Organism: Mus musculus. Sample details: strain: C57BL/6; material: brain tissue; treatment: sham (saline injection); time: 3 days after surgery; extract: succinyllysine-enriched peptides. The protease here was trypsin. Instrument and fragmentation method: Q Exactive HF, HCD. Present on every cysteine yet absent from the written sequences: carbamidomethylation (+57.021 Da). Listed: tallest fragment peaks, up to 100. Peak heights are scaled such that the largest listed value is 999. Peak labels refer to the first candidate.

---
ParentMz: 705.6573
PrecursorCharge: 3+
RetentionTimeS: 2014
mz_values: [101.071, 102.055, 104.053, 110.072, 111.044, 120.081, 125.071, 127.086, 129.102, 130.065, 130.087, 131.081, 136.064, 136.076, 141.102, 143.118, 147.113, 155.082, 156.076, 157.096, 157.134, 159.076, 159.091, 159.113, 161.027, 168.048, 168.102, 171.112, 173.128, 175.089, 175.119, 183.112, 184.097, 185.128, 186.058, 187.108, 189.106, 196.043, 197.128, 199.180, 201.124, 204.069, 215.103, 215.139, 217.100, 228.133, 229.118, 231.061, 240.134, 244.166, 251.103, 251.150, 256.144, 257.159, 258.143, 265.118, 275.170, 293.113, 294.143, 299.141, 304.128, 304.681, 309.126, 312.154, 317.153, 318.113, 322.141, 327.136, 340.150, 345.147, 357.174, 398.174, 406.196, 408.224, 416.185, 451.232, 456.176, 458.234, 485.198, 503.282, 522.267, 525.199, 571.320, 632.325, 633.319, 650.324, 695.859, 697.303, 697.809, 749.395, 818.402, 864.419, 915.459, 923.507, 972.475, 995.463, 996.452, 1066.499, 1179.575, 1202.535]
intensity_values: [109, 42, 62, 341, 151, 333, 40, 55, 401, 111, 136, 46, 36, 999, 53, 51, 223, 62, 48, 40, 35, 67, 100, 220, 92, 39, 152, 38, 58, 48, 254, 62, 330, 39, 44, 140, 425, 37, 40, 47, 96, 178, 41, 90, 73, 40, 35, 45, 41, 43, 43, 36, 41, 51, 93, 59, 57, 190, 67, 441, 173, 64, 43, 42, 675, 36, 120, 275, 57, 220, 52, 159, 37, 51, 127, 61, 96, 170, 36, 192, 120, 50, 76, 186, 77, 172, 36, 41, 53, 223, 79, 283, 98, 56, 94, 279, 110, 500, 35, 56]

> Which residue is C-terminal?
K, lysine.

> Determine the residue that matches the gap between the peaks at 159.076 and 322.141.
Difference 163.065, in line with tyrosine (Y) (residue mass 163.063).

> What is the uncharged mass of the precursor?
2113.950 Da, found by subtracting 1.00728 from the m/z and multiplying the difference by 3.

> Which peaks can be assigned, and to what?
{"101.071": "imm. Q", "102.055": "imm. E", "129.102": "y1-H2O", "130.087": "y1-NH3", "131.081": "a2", "136.076": "imm. Y", "147.113": "y1", "159.076": "b2", "159.091": "imm. W", "257.159": "y2-H2O", "258.143": "y2-NH3", "275.170": "y2", "294.143": "a3", "304.128": "b3-H2O", "322.141": "b3", "406.196": "int(YEI)", "456.176": "int(YYE)", "458.234": "y6 2+", "485.198": "b4", "503.282": "y3", "632.325": "y4", "818.402": "y5", "915.459": "y6", "972.475": "y7", "1202.535": "y9"}

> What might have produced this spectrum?
ASYYEISVDDGPWEK(succ)QK
Confidence: confident, 99%

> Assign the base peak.
Peak at m/z 136.076, assigned imm. Y: the immonium ion of tyrosine.